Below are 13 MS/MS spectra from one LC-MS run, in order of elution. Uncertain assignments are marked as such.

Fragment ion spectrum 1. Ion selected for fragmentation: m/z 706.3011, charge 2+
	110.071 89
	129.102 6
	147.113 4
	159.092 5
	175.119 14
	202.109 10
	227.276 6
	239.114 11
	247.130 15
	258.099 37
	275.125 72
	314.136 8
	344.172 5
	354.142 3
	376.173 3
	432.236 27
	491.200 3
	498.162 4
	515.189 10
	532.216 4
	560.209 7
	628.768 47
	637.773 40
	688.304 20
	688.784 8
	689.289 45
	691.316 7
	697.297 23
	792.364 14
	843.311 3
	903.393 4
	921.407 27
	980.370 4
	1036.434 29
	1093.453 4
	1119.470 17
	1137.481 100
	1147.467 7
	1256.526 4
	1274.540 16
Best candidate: HHTDETGSDAWR (99%)
Calculated mass: 1410.5913 Da; Precursor neutral mass: 1410.588 Da
Assignments:
* 110.07 = imm. H
* 159.09 = imm. W
* 175.12 = y1
* 239.11 = internal HT
* 247.13 = a2
* 275.13 = b2
* 344.17 = y2-NH3
* 354.14 = internal HTD
* 376.17 = b3
* 432.24 = y3
* 491.20 = b4
* 628.77 = y11-H2O 2+
* 637.77 = y11 2+
* 691.32 = y6
* 697.30 = p-H2O 2+
* 792.36 = y7
* 903.39 = y8-H2O
* 921.41 = y8
* 980.37 = b9
* 1036.43 = y9
* 1119.47 = y10-H2O
* 1137.48 = y10
* 1256.53 = y11-H2O
* 1274.54 = y11

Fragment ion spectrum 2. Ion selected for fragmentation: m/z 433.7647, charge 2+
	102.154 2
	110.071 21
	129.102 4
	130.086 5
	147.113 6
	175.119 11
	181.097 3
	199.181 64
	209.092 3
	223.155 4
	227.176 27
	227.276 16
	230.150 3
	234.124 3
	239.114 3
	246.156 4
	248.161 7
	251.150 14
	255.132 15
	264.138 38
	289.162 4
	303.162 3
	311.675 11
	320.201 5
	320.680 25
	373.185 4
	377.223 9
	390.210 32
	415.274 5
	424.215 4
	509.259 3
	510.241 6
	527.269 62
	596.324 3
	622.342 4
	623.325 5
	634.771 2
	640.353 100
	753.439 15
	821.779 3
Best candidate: IILHTNR (99%)
Calculated mass: 865.5134 Da; Precursor neutral mass: 865.515 Da
Assignments:
* 110.07 = imm. H
* 175.12 = y1
* 199.18 = a2
* 223.16 = internal LH-CO
* 227.18 = b2
* 239.11 = internal HT
* 251.15 = internal LH
* 255.13 = y4-H2O 2+
* 264.14 = y4 2+
* 289.16 = y2
* 311.68 = y5-H2O 2+
* 320.68 = y5 2+
* 373.19 = y3-NH3
* 377.22 = y6 2+
* 390.21 = y3
* 509.26 = y4-H2O
* 510.24 = y4-NH3
* 527.27 = y4
* 622.34 = y5-H2O
* 623.33 = y5-NH3
* 640.35 = y5
* 753.44 = y6

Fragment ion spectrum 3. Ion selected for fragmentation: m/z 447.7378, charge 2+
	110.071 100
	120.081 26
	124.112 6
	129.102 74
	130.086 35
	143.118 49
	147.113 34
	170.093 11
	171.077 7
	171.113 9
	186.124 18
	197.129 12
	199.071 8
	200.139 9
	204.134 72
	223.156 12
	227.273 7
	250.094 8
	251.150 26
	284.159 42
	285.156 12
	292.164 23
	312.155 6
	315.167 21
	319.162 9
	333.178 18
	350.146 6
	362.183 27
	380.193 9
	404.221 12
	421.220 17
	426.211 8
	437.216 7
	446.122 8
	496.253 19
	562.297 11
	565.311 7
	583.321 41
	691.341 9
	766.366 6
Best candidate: DT(-h2o)LHLEGK (45%) or D(-h2o)TLHLEGK (40%)
The peaks do not settle the modification site.
Precursor neutral mass: 893.461 Da
Assignments for the leading candidate:
* 110.07 = imm. H
* 129.10 = y1-H2O
* 130.09 = y1-NH3
* 147.11 = y1
* 171.08 = a2
* 186.12 = y2-H2O
* 197.13 = internal T(-h2o)L
* 199.07 = b2
* 204.13 = y2
* 223.16 = internal LH-CO
* 251.15 = internal LH
* 284.16 = a3
* 292.16 = y5 2+
* 312.16 = b3
* 315.17 = y3-H2O
* 333.18 = y3
* 362.18 = internal HLE-H2O
* 380.19 = internal HLE
* 437.22 = internal HLEG
* 562.30 = b5
* 565.31 = y5-H2O
* 583.32 = y5
* 691.34 = b6

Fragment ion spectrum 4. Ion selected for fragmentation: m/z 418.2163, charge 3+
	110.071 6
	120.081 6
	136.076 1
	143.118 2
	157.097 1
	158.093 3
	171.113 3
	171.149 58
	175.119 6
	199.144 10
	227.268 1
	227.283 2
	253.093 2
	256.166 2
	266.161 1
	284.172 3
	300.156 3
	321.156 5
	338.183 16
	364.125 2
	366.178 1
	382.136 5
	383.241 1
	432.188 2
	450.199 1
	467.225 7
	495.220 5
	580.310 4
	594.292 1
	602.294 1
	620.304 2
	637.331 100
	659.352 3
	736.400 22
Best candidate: HDELVFEVHK (90%)
Calculated mass: 1251.6248 Da; Precursor neutral mass: 1251.627 Da
Assignments:
* 110.07 = imm. H
* 120.08 = imm. F
* 253.09 = b2
* 266.16 = y2-H2O
* 284.17 = y2
* 364.13 = b3-H2O
* 382.14 = b3
* 383.24 = y3
* 467.23 = a4
* 495.22 = b4
* 594.29 = b5
* 659.35 = y5

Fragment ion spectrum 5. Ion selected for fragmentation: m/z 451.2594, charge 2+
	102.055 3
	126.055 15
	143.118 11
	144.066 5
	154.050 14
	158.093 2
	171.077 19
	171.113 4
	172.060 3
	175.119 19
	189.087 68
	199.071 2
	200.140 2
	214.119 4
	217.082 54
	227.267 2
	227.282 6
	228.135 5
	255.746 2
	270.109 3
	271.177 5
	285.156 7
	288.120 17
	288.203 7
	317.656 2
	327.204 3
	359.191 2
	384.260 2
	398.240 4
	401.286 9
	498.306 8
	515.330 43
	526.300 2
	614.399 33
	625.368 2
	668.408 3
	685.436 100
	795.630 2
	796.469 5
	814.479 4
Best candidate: SEAVNLLR (99%)
Calculated mass: 900.5029 Da; Precursor neutral mass: 900.504 Da
Assignments:
* 102.06 = imm. E
* 143.12 = internal AV-CO
* 158.09 = y1-NH3
* 171.11 = internal AV
* 175.12 = y1
* 189.09 = a2
* 199.07 = b2-H2O
* 200.14 = internal NL-CO
* 214.12 = internal VN
* 217.08 = b2
* 228.14 = internal NL
* 270.11 = b3-H2O
* 271.18 = y2-NH3
* 285.16 = internal AVN
* 288.12 = b3
* 288.20 = y2
* 327.20 = internal VNL
* 384.26 = y3-NH3
* 398.24 = internal AVNL
* 401.29 = y3
* 498.31 = y4-NH3
* 515.33 = y4
* 614.40 = y5
* 668.41 = y6-NH3
* 685.44 = y6
* 796.47 = y7-H2O
* 814.48 = y7

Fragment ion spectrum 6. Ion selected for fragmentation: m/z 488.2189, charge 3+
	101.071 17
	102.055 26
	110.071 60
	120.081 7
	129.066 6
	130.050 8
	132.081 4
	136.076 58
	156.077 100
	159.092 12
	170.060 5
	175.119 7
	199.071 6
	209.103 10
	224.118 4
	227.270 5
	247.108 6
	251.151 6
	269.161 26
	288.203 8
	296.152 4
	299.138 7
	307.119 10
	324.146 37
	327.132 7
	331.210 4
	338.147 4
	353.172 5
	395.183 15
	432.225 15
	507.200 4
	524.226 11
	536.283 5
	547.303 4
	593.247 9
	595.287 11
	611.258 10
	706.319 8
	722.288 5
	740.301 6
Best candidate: WHAESEQYYLH (99%)
Calculated mass: 1461.6313 Da; Precursor neutral mass: 1461.635 Da
Assignments:
* 101.07 = imm. Q
* 102.06 = imm. E
* 110.07 = imm. H
* 136.08 = imm. Y
* 156.08 = y1
* 159.09 = imm. W
* 209.10 = internal HA
* 251.15 = y2-H2O
* 269.16 = y2
* 296.15 = a2
* 299.14 = internal YY-CO
* 324.15 = b2
* 327.13 = internal YY
* 338.15 = internal HAE
* 395.18 = b3
* 432.23 = y3
* 524.23 = b4
* 593.25 = b5-H2O
* 595.29 = y4
* 611.26 = b5
* 706.32 = y5-NH3
* 722.29 = b6-H2O
* 740.30 = b6

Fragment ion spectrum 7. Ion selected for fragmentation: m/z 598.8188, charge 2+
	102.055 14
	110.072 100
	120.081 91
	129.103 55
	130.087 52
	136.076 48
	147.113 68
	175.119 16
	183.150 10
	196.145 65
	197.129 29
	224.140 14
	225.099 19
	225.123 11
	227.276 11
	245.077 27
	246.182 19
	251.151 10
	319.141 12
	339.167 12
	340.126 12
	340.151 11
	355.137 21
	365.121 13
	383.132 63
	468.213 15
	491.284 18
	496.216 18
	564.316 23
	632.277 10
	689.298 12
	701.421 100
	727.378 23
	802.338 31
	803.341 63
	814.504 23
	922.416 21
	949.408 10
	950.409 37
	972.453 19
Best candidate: no reliable match
Precursor neutral mass: 1195.623 Da

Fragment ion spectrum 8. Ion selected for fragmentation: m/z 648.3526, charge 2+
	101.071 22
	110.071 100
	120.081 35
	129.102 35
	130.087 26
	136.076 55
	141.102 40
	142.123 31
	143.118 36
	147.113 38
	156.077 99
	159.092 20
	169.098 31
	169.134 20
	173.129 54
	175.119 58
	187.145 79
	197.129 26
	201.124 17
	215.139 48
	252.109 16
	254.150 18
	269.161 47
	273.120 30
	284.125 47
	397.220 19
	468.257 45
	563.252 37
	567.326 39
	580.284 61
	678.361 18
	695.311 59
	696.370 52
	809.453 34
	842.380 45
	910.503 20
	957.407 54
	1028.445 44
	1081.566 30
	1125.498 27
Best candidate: LTGNTLEVAQLH (99%)
Calculated mass: 1294.6881 Da; Precursor neutral mass: 1294.691 Da
Assignments:
* 101.07 = imm. Q
* 110.07 = imm. H
* 156.08 = y1
* 187.15 = a2
* 197.13 = b2-H2O
* 215.14 = b2
* 254.15 = b3-H2O
* 269.16 = y2
* 273.12 = internal TGN
* 397.22 = y3
* 468.26 = y4
* 567.33 = y5
* 678.36 = y6-H2O
* 696.37 = y6
* 809.45 = y7
* 910.50 = y8
* 1081.57 = y10

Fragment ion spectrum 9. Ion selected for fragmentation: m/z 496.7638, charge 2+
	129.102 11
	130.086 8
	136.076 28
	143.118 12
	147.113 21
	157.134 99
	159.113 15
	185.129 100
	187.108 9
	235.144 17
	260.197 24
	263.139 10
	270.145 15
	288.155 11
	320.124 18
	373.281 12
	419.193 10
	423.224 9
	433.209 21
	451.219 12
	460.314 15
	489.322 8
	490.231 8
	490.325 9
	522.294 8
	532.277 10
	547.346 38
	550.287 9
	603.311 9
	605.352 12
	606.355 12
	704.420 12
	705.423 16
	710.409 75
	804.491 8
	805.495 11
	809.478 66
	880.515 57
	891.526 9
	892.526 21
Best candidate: VNWEFVAK (35%)
Precursor neutral mass: 991.513 Da
Assignments:
* 129.10 = y1-H2O
* 130.09 = y1-NH3
* 147.11 = y1

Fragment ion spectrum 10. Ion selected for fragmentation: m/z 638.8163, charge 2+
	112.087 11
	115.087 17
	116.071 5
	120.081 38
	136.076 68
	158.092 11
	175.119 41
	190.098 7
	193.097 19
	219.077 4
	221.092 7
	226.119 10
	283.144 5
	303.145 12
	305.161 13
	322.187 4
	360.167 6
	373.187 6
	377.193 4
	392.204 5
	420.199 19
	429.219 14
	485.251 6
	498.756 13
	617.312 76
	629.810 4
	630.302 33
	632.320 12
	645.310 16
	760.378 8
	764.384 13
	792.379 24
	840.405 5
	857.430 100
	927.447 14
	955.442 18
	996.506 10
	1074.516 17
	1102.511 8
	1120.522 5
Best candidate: (carb)-GYRPQFYFR (85%)
Calculated mass: 1275.6149 Da; Precursor neutral mass: 1275.618 Da
Assignments:
* 112.09 = imm. R-NH3
* 120.08 = imm. F
* 136.08 = imm. Y
* 158.09 = y1-NH3
* 175.12 = y1
* 226.12 = internal PQ
* 305.16 = y2-NH3
* 322.19 = y2
* 373.19 = internal PQF
* 392.20 = a3
* 420.20 = b3
* 429.22 = y6 2+
* 485.25 = y3
* 498.76 = y7-NH3 2+
* 617.31 = a5
* 629.81 = p-H2O 2+
* 630.30 = p-NH3 2+
* 632.32 = y4
* 645.31 = b5
* 760.38 = y5
* 764.38 = a6
* 792.38 = b6
* 840.41 = y6-NH3
* 857.43 = y6
* 927.45 = a7
* 955.44 = b7
* 996.51 = y7-NH3
* 1074.52 = a8
* 1102.51 = b8

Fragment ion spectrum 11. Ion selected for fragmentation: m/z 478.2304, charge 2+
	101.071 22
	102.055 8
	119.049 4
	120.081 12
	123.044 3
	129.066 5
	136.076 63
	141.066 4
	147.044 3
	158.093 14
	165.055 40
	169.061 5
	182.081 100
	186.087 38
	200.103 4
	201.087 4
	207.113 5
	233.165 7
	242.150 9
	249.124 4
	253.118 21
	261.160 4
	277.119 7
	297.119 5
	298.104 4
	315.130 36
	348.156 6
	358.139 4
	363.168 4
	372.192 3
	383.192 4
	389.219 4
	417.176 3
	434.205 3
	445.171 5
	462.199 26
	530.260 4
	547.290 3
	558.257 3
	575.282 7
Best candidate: NAEFLQAY (99%)
Calculated mass: 954.4447 Da; Precursor neutral mass: 954.446 Da
Assignments:
* 101.07 = imm. Q
* 102.06 = imm. E
* 120.08 = imm. F
* 136.08 = imm. Y
* 158.09 = a2
* 169.06 = b2-NH3
* 182.08 = y1
* 186.09 = b2
* 200.10 = internal QA
* 201.09 = internal AE
* 233.17 = internal FL-CO
* 242.15 = internal LQ
* 249.12 = internal EF-CO
* 253.12 = y2
* 261.16 = internal FL
* 277.12 = internal EF
* 297.12 = b3-H2O
* 298.10 = b3-NH3
* 315.13 = b3
* 348.16 = internal AEF
* 363.17 = y3-H2O
* 389.22 = internal FLQ
* 434.21 = a4
* 445.17 = b4-NH3
* 462.20 = b4
* 547.29 = a5
* 558.26 = b5-NH3
* 575.28 = b5

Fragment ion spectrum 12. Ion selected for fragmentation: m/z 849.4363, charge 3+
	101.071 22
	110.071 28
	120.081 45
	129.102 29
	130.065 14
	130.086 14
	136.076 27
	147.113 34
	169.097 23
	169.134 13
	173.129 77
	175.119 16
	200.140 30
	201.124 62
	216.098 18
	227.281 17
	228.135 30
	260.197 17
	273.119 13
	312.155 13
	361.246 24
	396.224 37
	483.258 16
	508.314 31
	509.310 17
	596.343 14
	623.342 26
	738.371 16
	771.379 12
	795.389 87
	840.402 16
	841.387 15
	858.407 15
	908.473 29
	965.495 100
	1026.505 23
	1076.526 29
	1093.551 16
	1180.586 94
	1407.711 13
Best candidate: SIVGNNWSPALNISQGLGDDFTLK (99%)
Calculated mass: 2545.2813 Da; Precursor neutral mass: 2545.287 Da
Assignments:
* 101.07 = imm. Q
* 120.08 = imm. F
* 129.10 = y1-H2O
* 130.09 = y1-NH3
* 147.11 = y1
* 169.10 = internal PA
* 173.13 = a2
* 200.14 = internal LN-CO
* 201.12 = b2
* 216.10 = internal SQ
* 228.14 = internal LN
* 260.20 = y2
* 273.12 = internal SQG
* 361.25 = y3
* 396.22 = internal PALN
* 508.31 = y4
* 509.31 = internal PALNI
* 596.34 = internal PALNIS
* 623.34 = y5
* 738.37 = y6
* 771.38 = b7
* 795.39 = y7
* 840.40 = b8-H2O
* 841.39 = b8-NH3
* 858.41 = b8
* 908.47 = y8
* 965.50 = y9
* 1026.51 = b10
* 1076.53 = y10-NH3
* 1093.55 = y10
* 1180.59 = y11
* 1407.71 = y13

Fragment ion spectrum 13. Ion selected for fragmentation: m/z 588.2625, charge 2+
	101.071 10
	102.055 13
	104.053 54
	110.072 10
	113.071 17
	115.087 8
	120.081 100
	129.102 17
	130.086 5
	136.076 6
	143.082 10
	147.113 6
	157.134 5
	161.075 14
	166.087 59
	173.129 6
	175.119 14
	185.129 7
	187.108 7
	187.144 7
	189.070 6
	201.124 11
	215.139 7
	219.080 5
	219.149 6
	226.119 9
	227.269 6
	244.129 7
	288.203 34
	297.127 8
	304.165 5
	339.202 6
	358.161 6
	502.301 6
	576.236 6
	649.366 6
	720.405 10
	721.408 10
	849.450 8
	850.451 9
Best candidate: MSLEDFVGMF (60%)
Precursor neutral mass: 1174.510 Da
Assignments:
* 102.06 = imm. E
* 104.05 = imm. M
* 120.08 = imm. F
* 161.08 = internal GM-CO
* 166.09 = y1
* 173.13 = internal SL-CO
* 189.07 = internal GM
* 201.12 = internal SL
* 219.08 = b2
* 297.13 = y2
* 304.17 = a3
* 358.16 = internal LED
* 576.24 = b5

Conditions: Digestion protease: trypsin. Precursors were fragmented using HCD.